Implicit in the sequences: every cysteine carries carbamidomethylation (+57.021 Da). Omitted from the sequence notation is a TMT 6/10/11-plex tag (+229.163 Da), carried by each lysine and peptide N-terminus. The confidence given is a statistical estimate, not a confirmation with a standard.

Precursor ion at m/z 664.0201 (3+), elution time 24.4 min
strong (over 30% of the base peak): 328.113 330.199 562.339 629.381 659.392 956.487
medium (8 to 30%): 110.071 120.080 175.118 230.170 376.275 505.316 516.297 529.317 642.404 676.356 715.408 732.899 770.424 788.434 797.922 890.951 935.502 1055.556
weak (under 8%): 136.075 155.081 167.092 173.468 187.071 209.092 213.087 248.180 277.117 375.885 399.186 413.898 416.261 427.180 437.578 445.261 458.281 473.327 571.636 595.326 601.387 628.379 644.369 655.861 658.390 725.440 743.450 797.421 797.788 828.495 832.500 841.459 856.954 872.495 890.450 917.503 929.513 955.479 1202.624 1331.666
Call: NTALPDDVFEPGEK
ID confidence: very strong
Other candidates: none close
Modified residues: only the fixed ones
Molecular formula: C83[13C]8H142N18[15N]2O29
Monoisotopic mass: 1989.0461 Da
Intensity explained: 67%
Bond coverage: 11 of 13
Protein match: Poly(A) polymerase (CTHT_0027160, G0S6X0)
Protein positions: 607-620
Taxon: Chaetomium thermophilum
Fragment annotation:
| m/z | ion |
|---|---|
| 376.275 | y1 |
| 505.316 | y2 |
| 562.339 | y3 |
| 659.392 | y4 |
| 330.199 | y4(2+) |
| 788.434 | y5 |
| 935.502 | y6 |
| 445.261 | b2 |
| 516.297 | b3 |
| 629.381 | b4 |
| 841.459 | b6 |
| 956.487 | b7 |
| 1055.556 | b8 |
| 1202.624 | b9 |
| 1331.666 | b10 |
| 770.424 | y5-H2O |
| 601.387 | a4 |
| 155.081 | PG internal |
| 187.071 | GE internal |
| 213.087 | PD internal |
| 277.117 | FE internal |
| 328.113 | PDD internal |
| 427.180 | PDDV internal |
| 120.080 | immonium F |
| 230.170 | tag ion |

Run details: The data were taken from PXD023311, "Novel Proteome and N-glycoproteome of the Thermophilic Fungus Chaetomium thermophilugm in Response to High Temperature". Sampled organism(s): Thermochaetoides thermophila. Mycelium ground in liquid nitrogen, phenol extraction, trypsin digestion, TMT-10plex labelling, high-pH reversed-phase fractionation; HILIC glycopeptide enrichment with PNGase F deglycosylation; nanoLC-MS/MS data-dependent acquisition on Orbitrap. Recorded for this sample: strain: CGMCC 3.17990; material: mycelium; medium: CCM medium; time: 3 days growth; temperature: 30, 50 and 55 °C mixed in one TMT set; fraction: 5. Cleaved with trypsin. The spectra come from Q Exactive Plus, and fragmentation was by HCD.